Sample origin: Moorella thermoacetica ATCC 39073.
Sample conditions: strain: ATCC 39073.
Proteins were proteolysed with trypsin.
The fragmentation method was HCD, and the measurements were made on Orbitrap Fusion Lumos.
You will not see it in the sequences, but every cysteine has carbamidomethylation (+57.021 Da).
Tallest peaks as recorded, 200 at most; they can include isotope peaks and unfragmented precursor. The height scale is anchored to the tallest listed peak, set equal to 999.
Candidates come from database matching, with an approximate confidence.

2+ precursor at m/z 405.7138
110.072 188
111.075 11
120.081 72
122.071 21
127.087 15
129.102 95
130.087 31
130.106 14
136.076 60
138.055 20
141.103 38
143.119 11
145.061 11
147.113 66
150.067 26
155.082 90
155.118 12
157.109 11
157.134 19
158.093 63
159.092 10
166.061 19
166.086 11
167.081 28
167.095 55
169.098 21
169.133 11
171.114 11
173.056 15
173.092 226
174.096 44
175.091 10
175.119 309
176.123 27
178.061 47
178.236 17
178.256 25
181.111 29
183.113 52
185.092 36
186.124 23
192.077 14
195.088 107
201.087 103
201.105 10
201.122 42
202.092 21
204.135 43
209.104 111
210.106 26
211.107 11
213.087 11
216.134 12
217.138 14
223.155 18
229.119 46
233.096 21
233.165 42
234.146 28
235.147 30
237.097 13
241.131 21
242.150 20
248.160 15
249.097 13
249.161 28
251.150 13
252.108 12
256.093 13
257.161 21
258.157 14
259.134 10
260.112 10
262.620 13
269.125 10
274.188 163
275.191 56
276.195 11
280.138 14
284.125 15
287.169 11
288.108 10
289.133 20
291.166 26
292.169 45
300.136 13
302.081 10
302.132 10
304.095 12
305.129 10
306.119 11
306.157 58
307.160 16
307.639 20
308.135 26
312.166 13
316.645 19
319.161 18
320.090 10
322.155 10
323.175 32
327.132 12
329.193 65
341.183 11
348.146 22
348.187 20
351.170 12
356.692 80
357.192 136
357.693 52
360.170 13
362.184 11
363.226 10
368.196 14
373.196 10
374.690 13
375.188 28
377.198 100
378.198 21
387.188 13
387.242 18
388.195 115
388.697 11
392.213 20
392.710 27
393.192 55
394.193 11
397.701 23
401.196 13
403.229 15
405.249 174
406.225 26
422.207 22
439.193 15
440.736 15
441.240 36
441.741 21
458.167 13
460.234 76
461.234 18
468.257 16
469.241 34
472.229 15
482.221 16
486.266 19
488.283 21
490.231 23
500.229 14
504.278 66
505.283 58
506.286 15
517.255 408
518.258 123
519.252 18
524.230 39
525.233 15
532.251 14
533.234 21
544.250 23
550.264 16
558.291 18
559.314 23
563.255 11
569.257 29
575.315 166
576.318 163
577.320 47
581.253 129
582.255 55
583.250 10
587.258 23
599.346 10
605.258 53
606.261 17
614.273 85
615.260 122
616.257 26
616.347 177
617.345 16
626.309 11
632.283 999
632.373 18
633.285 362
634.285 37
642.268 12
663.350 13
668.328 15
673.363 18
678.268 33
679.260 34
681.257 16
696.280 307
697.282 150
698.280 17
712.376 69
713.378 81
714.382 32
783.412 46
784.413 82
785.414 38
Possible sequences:
- FLQAM[+15.9949]GK | 90%
Modifications: oxidation on M5; Chemical formula: C36H59N9O10S; Precursor mass error: +3.1 ppm; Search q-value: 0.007; Residues the ladder does not order: none
Fragment matches: 147.113: y1, 204.135: y2, 351.170: y3, 422.207: y4, 550.264: y5, 663.350: y6, 129.102: y1-H2O, 130.087: y1-NH3, 186.124: y2-H2O, 287.169: y3-CH4SO, 486.266: y5-CH4SO, 533.234: y5-NH3, 233.165: a2, 120.081: imm. F, 130.106: y1-H2O isotope
Likely co-fragmented peptide: AEMPAHATEVR (3+, m/z 404.53): 175.119: y1, 201.087: b2, 274.188: y2, 403.229: y3, 504.278: y4, 575.315: y5, 712.376: y6, 783.412: y7